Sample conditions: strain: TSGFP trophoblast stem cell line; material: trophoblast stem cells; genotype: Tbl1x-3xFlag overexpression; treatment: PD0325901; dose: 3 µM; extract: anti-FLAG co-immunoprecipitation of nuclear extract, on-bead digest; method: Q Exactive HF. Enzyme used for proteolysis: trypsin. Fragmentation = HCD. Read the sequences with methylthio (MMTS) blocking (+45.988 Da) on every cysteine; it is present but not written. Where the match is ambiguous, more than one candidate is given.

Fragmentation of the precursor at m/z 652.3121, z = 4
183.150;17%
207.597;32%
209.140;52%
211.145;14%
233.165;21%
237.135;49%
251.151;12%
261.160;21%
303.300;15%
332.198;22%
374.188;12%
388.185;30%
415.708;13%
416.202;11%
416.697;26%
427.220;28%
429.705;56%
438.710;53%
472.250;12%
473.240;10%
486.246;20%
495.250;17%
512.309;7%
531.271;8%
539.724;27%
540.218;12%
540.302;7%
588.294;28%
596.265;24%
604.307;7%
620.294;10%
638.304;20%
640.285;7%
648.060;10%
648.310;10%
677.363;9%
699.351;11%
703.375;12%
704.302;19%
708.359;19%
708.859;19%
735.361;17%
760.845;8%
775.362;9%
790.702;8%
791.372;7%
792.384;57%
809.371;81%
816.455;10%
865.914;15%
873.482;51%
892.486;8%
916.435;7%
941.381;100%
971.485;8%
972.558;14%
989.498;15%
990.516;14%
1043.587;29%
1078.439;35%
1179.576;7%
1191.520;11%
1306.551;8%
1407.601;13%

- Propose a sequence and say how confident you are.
  HVWSQHTLPITDLHCGFGGPMAR
Match probability: 99%

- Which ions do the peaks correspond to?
  internal-LP-CO = 183.150 | a(2) = 209.140 | internal-LP = 211.145 | b(2) = 237.135 | internal-LH = 251.151 | b(6)++ = 388.185 | internal-PITD = 427.220 | b(7)-H2O++ = 429.705 | b(7)++ = 438.710 | b(8)-H2O++ = 486.246 | b(8)++ = 495.250 | y(5) = 531.271 | y(10)++ = 539.724 | internal-PITDL = 540.302 | y(6) = 588.294 | y(11)++ = 596.265 | b(5)-H2O = 620.294 | b(5) = 638.304 | prec-NH3++++ = 648.060 | prec-NH3++++ isotope = 648.310 | internal-PITDLH = 677.363 | b(12)-H2O++ = 699.351 | y(13)++ = 704.302 | b(12)++ = 708.359 | b(12)++ isotope = 708.859 | y(7) = 735.361 | y(14)++ = 760.845 | b(6) = 775.362 | y(21)+++ = 790.702 | y(8) = 792.384 | y(15)++ = 809.371 | y(16)++ = 865.914 | y(17)++ = 916.435 | y(9) = 941.381 | b(8)-H2O = 971.485 | b(8) = 989.498 | y(10) = 1078.439 | y(11) = 1191.520 | y(12) = 1306.551 | y(13) = 1407.601

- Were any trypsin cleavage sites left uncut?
  The peptide contains none.